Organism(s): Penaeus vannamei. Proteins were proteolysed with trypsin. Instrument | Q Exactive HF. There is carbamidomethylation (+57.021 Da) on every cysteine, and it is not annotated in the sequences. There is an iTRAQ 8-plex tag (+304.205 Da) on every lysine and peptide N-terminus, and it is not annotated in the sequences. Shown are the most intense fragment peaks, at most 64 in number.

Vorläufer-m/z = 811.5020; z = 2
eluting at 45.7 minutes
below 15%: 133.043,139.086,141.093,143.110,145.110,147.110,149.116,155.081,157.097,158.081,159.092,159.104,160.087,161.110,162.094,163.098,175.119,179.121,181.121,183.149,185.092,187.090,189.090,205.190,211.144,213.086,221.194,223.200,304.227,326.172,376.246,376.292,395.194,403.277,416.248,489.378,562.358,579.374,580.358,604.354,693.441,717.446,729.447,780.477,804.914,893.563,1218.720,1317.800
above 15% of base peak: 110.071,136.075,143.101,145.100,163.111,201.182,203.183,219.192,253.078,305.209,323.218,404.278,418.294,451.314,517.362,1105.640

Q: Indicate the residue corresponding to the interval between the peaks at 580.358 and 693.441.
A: The distance between the peaks is 113.083, which fits the residue mass of leucine or isoleucine (L/I), 113.084.

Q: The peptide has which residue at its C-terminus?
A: K (lysine).

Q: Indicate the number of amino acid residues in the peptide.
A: Residues: 9.

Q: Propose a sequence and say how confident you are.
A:
1. VIPDLSLEK, probability 0.99

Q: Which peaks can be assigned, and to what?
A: 326.17 = internal IPD, 376.29 = a1, 404.28 = b1, 451.31 = y1, 489.38 = a2, 517.36 = b2, 562.36 = y2-H2O, 580.36 = y2, 693.44 = y3, 729.45 = b4, 780.48 = y4, 893.56 = y5, 1105.64 = y7, 1218.72 = y8

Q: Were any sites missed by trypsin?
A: No site was missed.

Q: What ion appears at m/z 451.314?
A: mz=451.314; ion=y1; description=the last residue (K), charge 1+